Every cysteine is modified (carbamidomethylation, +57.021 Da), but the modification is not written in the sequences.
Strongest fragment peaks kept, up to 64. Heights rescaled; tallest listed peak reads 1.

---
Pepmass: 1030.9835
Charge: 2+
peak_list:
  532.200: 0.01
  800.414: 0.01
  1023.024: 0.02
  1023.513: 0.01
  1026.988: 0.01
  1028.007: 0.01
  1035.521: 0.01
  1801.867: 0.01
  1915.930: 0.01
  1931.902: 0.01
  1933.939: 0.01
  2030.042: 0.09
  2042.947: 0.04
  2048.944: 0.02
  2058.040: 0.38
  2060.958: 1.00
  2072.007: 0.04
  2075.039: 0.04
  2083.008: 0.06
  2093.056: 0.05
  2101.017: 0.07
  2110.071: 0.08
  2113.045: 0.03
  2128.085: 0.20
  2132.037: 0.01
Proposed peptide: EWLESHQDADIEDFKAK
P(correct): 0.55
Fragment assignments: 1931.902 is y16; 2060.958 is prec

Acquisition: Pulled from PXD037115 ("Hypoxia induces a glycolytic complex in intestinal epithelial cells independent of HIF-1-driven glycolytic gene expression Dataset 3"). Sample organism: Homo sapiens. Conditions of this sample: strain: Caco-2; material: cells. Digestion was done with trypsin. Recorded on Q Exactive. These are deconvoluted peaks, so an ion of higher charge, the precursor included, can appear at its 1+ m/z.